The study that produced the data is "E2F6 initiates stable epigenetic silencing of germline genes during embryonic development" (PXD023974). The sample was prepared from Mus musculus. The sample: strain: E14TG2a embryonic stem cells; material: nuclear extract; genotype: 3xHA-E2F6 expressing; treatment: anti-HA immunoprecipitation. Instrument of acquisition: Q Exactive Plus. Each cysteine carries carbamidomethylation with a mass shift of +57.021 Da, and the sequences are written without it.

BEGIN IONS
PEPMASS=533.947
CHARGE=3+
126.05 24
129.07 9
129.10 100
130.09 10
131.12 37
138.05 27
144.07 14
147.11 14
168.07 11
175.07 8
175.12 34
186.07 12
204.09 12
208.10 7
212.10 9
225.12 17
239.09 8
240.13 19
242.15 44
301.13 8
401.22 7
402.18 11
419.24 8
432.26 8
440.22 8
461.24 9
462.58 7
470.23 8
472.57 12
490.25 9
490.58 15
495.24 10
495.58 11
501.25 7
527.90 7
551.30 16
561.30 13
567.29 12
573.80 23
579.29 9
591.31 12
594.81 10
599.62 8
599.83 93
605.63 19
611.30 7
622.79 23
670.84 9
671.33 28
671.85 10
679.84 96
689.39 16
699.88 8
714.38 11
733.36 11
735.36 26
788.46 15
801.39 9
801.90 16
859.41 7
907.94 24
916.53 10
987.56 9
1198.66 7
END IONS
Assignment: LQCPNAQVKEKER
Probability correct: 0.99
Modifications: only the fixed ones
Theoretical neutral mass: 1598.8199 Da
Taxon: Mus musculus
Neutral mass: 1598.819 Da
Order not shown by the fragments: L1-Q2, K11-E12
Matched peaks:
175.12 y1
432.26 y3
561.30 y4
689.39 y5
788.46 y6
916.53 y7
987.56 y8
551.30 y9^2+
1198.66 y10
599.83 y10^2+
679.84 y11^2+
242.15 b2
402.18 b3
591.31 y10-NH3^2+
670.84 y11-H2O^2+
671.33 y11-NH3^2+
735.36 y12-NH3^2+
225.12 b2-NH3
212.10 int(PN)